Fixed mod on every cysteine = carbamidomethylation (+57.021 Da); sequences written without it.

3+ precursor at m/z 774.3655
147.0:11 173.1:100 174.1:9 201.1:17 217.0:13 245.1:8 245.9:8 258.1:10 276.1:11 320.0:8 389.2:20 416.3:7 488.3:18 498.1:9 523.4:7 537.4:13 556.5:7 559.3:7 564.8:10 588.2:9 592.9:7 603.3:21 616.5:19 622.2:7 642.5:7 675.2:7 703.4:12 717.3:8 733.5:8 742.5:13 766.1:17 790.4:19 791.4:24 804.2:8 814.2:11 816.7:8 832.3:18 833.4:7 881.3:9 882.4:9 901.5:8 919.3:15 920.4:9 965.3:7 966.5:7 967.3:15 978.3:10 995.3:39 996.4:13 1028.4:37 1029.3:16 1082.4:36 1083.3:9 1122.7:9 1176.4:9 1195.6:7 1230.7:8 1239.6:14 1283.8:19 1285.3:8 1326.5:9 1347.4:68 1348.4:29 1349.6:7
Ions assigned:
147.0	y1 +K
276.1	y2 +E
389.2	y3 +L
559.3	y5 +GI
790.4	y8 +SSG
919.3	y9 +E
1082.4	y10 +Y
1326.5	y12 +PF
416.3	b3 +MFH
832.3	b7
995.3	b8 +Y
498.1	b8^2
1239.6	b10 +PF
766.1	b12^2 +YE
258.1	y2-18
814.2	b7-18
675.2	a6
616.5	y6 or b5
703.4	y7 or b6
901.5	b16-18^2 or y9-18
967.3	b17^2 or a8
833.4	b7 M+1
920.4	y9 M+1
996.4	b8 M+1
1083.3	y10 M+1
First choice: MFHLSSEYPFYESSGGILEK (confidence 0.99)
Chemical formula: C107H153N23O33S
Error: +1.1 ppm
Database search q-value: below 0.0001
Protein match: Glycosyltransferase, group 1 family protein (HMPREF0389_01549, D6GTW0)
Residues: 110-129
Organism: Filifactor alocis
Order taken from the database: M1-H3, L4-E7, P9-F10, S13-G15, G16-I17

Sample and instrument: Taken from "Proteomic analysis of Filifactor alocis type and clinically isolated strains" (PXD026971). Biological source: Filifactor alocis. Plate-grown cells (FAA, anaerobic, 3 days) suspended in PBS, digested with PreOmics iST kit; nano-LC C18 (EASY-Spray) 110 min gradient, Orbitrap Fusion DDA, HCD ion trap MS/MS; pooled reference sample for Progenesis label-free quantification. Experimental condition: material: cells; medium: fastidious anaerobe agar; time: 3 days; extract: tryptic digest (PreOmics iST). Enzyme used for proteolysis: trypsin. The spectra come from Orbitrap Fusion, and fragmentation was by HCD. Low-resolution MS/MS; allow 0.5 m/z on fragment masses.